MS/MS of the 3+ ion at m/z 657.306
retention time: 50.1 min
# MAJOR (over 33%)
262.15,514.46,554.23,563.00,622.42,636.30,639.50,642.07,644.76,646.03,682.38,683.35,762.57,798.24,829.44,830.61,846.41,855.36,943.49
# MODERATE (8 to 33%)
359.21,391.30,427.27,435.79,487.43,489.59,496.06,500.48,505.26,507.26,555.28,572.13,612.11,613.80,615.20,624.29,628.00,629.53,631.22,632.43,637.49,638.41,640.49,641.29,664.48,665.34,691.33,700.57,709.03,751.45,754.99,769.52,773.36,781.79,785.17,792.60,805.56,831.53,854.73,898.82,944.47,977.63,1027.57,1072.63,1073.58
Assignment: RSDKYTFENFQYESR (high)
Modifications: none; Molecular formula: C87H124N24O29; Cleavages seen: 10 of 14; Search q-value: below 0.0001; Protein: Myozenin-2 (Myoz2, Q9JJW5); Location: 64-78; Observed mass: 1968.896 Da
Peaks accounted for: [(554.23, "y4"), (682.38, "y5"), (829.44, "y6"), (943.49, "y7"), (855.36, "b13^2"), (514.46, "b8^2"), (683.35, "y5 13C"), (830.61, "y6 13C"), (262.15, "y2"), (644.76, "b10^2"), (391.30, "y3"), (1072.63, "y8"), (944.47, "y7 13C"), (555.28, "y4 13C"), (709.03, "b11^2"), (1027.57, "b8"), (665.34, "y5-17"), (359.21, "b3"), (1073.58, "y8 13C"), (487.43, "b4"), (751.45, "b6")]

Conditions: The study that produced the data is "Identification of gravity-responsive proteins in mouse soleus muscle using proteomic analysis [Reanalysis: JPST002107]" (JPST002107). Species: Mus musculus. Recorded for this sample: strain: C57BL/6J; material: soleus muscle; treatment: hypergravity. The enzyme used for digestion was trypsin. Run on LTQ Orbitrap Elite. Expect fragment mass errors of up to 0.5 m/z.